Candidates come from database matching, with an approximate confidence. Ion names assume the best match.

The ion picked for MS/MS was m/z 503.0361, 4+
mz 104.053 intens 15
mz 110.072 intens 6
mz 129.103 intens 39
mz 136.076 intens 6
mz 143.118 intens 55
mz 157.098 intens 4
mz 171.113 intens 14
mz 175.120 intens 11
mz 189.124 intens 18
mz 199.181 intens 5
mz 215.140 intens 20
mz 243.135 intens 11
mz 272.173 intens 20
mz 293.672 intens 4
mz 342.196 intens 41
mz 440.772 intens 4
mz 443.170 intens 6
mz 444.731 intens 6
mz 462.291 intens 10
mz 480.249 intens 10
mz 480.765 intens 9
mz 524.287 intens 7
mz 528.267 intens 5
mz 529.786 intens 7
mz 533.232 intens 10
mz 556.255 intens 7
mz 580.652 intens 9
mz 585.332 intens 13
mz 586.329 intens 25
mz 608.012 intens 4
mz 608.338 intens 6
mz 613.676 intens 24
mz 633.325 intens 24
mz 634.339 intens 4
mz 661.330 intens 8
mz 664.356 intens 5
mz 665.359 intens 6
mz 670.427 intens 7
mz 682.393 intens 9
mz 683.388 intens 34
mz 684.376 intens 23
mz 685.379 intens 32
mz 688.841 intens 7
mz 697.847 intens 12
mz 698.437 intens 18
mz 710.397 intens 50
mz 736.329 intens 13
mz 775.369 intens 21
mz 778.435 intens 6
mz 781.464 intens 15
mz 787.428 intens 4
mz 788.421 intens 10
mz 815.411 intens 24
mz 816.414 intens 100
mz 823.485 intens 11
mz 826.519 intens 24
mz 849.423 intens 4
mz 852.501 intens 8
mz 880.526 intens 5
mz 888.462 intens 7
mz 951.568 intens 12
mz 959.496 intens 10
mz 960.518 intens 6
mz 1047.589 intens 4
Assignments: y1 +R = 175.12, y4 +ENS(+27.99) = 533.23, y5 +K = 661.33, y6 +N = 775.37, y7 +I = 888.46, y7(2+) = 444.73, y8 +A = 959.50, y8(2+) = 480.25, y9(2+) +V = 529.79, y15(3+) = 580.65, y16(3+) +V = 613.68, b2 +GI = 171.11, b8 = 852.50, b9 +V = 951.57, a2 = 143.12
Sequences that fit:
- GIVLREPSVVAINKENS(+27.99)R (prob. 0.85)
Modified residues: formylation on S17 | Share of listed intensity explained: 22% | Backbone bonds with an ion: 10 of 17 | Source protein: Cell shape-determining protein MreB (mreB, A0A6N7ITT3) | Residues: 25-42 | Order not fixed by the main ion series: G1-I2, L4-S8, E15-S17

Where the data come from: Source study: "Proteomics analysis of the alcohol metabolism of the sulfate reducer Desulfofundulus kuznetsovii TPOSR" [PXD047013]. Sample origin: Desulfofundulus sp. TPOSR. Conditions of this sample: strain: TPOSR (DSM 110707); genome: GCF_011393055.1; material: cells; treatment: lactate (20 mM) as electron donor; time: mid-exponential phase. The proteins underwent trypsin digestion. The spectra come from Orbitrap Exploris 480, and fragmentation was by HCD.